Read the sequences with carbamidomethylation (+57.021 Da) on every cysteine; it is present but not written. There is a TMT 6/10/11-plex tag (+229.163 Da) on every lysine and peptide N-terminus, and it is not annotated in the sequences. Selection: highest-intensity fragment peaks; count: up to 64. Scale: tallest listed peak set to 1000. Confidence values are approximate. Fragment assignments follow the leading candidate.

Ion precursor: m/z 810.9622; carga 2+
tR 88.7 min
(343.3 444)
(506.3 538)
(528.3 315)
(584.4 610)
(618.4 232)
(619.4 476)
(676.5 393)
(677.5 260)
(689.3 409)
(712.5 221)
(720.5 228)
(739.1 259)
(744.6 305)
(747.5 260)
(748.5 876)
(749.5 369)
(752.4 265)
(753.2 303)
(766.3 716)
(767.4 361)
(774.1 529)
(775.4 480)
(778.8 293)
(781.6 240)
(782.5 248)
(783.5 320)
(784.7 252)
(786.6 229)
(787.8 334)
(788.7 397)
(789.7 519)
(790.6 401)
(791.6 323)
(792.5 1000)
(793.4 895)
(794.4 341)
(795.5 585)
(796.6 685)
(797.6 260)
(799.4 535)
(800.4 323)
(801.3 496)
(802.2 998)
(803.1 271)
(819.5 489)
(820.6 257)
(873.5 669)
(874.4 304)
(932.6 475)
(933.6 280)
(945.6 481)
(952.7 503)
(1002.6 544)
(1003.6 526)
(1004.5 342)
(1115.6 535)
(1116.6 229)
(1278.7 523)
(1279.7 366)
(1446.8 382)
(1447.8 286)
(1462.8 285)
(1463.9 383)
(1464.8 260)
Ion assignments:
618.4: y6
689.3: y7 +A
873.5: y9 +AI
1002.6: y10 +E
1115.6: y11 +L
1278.7: y12 +Y
343.3: b1 +L
506.3: b2 +Y
619.4: b3 +L
748.5: b4 +E
819.5: b5 +A
932.6: b6 +I
1446.8: b12
720.5: a4
802.2: precursor-H2O(2+)
749.5: b4 13C
820.6: b5 13C
874.4: y9 13C
933.6: b6 13C
1116.6: y11 13C
1279.7: y12 13C
1447.8: b12 13C
Candidate: LYLEAIASGALDR, probability 99%
Molecular formula: C70[13C]4H122N17[15N]O22
Explained intensity: 37%
Bonds covered: 8 of 12
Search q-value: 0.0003
Source protein: Glycosyl transferase (Synpcc7942_2287, Q31KV2)
Position in protein: 237-249
Precursor neutral mass: 1619.910 Da
Residues the ladder does not order: S8-D12

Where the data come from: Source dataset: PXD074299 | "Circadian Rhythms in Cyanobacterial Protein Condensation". Source organism: Synechococcus elongatus PCC 7942 = FACHB-805. Conditions of this sample: strain: PCC 7942; time: dawn; extract: insoluble pellet fraction. The protein sample was treated with trypsin for digestion. Mass spectrometer Orbitrap Fusion Lumos, fragmentation CID. The fragment scans are low resolution (about ±0.5 m/z).